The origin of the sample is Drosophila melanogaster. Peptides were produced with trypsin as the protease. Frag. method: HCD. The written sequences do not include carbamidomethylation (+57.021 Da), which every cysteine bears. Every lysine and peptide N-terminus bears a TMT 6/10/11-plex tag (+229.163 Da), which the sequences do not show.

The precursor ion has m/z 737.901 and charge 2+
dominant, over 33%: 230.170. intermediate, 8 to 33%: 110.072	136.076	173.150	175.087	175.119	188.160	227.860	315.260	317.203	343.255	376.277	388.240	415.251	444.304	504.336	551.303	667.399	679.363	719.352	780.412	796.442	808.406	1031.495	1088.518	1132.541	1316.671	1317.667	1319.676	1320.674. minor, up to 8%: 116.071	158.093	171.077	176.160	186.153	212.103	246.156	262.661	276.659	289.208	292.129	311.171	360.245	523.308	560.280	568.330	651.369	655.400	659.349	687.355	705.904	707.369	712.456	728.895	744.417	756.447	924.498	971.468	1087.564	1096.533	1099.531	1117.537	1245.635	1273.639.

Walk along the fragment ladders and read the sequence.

The precursor's neutral mass is 1473.787 Da, given m/z 737.901 and charge 2+.

y series, C-terminal end first, starting from the mass of water plus a proton (19.018):
y1 376.277: +357.259 = K(+229.16)
y2 504.336: +128.059 = Q
y3 667.399: +163.063 = Y
y4 796.442: +129.043 = E
y5 924.498: +128.056 = Q
y6 1087.564: +163.066 = Y
What is left from the last y ion to MH+: 387.23 = maybe A + S, or G + T, after taking off the terminal +229.16; order not shown

b ladder, starting at 1.007 for a proton, read from the N-terminus:
b1 317.203: +316.196 = S with the terminal +229.16
b2 388.240: +71.037 = A
b3 551.303: +163.063 = Y
b4 679.363: +128.060 = Q
b5 808.406: +129.043 = E
b6 971.468: +163.062 = Y
b7 1099.531: +128.063 = Q
Last b ion to MH+ minus water: 357.25 = K(+229.16)

Match: SAYQEYQK, calculated mass 1473.787 Da.

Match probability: 99%
Fragment matches:
- y1, 376.277
- y2, 504.336
- y3, 667.399
- y4, 796.442
- y5, 924.498
- y6, 1087.564
- b1, 317.203
- b2, 388.240
- b3, 551.303
- b4, 679.363
- b5, 808.406
- b6, 971.468
- b7, 1099.531
- a1, 289.208
- a2, 360.245
- a3, 523.308
- a4, 651.369
- a5, 780.412
- precursor-H2O++, 728.895
- Y immonium, 136.076
- intact tag, 230.170